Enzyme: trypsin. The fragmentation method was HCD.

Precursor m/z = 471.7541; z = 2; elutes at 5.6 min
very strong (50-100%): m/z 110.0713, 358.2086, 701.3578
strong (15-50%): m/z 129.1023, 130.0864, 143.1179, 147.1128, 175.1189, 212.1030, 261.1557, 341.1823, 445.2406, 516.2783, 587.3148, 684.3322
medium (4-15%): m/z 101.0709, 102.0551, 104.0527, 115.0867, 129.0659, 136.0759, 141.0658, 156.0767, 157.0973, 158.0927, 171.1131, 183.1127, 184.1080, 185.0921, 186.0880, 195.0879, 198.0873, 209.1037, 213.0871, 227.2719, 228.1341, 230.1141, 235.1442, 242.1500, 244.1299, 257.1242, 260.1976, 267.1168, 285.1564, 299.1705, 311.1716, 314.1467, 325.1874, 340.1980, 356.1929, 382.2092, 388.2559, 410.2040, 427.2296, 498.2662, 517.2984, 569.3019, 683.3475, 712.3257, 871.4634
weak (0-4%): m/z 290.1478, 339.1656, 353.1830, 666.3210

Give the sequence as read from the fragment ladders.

The precursor at m/z 471.7541 with charge 2+ has a neutral mass of 941.494 Da.

Reading the y ions from the C-terminus, with water plus a proton (19.018) as the start:
y1 147.1128: +128.0950 = K
y2 261.1557: +114.0429 = N
y3 358.2086: +97.0529 = P
y4 445.2406: +87.0320 = S
y5 516.2783: +71.0377 = A
y6 587.3148: +71.0365 = A
y7 701.3578: +114.0430 = N
y9 871.4634: +170.1056 = a gap that may be A + V, or G + L/I (this step gives no order)
Mass difference, last y ion to MH+: 71.04 = A

The b-ion series, read from the N-terminus, with a start of 1.007 (one proton):
b 129.0659: +128.0586 = a gap that may be Q, or A + G (this step gives no order)
b 242.1500: +113.0841 = L/I
b 356.1929: +114.0429 = N
b 427.2296: +71.0367 = A
b 498.2662: +71.0366 = A

Given the precursor mass, the b ion at 129.0659 and the y ion at 871.4634 break bonds that are 57.02 apart: G

With a calculated mass of 941.493 Da, AGINAASPNK is the matched peptide. The steps do not tell L from I, so the letters chosen there are not shown by the ladders.

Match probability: 0.99
Ion assignments:
101.0709  a2
129.0659  b2
129.1023  y1-18
130.0864  y1-17
143.1179  internal GI-28
147.1128  y1
157.0973  internal SP-28
158.0927  internal NA-28
171.1131  internal GI
184.1080  internal PN-28
185.0921  internal SP
186.0880  internal NA
212.1030  internal PN
228.1341  internal IN
230.1141  internal AAS
242.1500  b3
244.1299  y2-17
257.1242  internal NAA
261.1557  y2
285.1564  y6-18^2
299.1705  internal INA
339.1656  b4-17
340.1980  y3-18
341.1823  y3-17
356.1929  b4
358.2086  y3
410.2040  b5-17
427.2296  b5
445.2406  y4
498.2662  b6
516.2783  y5
569.3019  y6-18
587.3148  y6
683.3475  y7-18
684.3322  y7-17
701.3578  y7
871.4634  y9